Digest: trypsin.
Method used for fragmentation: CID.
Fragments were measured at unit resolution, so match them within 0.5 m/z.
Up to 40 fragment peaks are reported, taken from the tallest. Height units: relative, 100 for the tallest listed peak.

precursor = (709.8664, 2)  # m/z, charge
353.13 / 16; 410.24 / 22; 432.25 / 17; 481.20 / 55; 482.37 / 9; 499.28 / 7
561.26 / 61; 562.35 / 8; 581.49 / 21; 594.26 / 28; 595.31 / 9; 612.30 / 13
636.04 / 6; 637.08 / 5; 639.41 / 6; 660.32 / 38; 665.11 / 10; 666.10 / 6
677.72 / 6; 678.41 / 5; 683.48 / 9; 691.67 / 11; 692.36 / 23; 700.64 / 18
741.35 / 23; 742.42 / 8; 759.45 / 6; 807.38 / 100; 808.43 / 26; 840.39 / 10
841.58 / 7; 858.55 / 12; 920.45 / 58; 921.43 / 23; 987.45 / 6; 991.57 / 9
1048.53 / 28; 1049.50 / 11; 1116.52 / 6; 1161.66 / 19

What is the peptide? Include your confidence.
EQLGALFVEEQR - confident

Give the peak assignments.
807.38 is y(6) | 561.26 is y(4) | 920.45 is y(7) | 481.20 is b(5)-H2O | 660.32 is y(5) | 594.26 is b(6)-H2O | 1048.53 is y(9) | 808.43 is y(6) isotope | 741.35 is b(7)-H2O | 921.43 is y(7) isotope | 410.24 is b(4)-H2O | 581.49 is y(10)^2 | 1161.66 is y(10) | 432.25 is y(3) | 353.13 is b(3)-H2O | 612.30 is b(6) | 858.55 is b(8) | 1049.50 is y(9) isotope | 840.39 is b(8)-H2O | 482.37 is b(5)-H2O isotope | 991.57 is y(8) | 562.35 is y(4) isotope | 499.28 is b(5) | 1116.52 is b(10) | 987.45 is b(9) | 759.45 is b(7)

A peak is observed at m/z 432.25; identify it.
The peak at m/z 432.25 is assigned to y(3), which represents the last 3 residues (EQR), charge 1+.

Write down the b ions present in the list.
b5, b6, b7, b8, b9 and b10.

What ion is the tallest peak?
That's y(6) at m/z 807.38, in other words the last 6 residues (FVEEQR), charge 1+.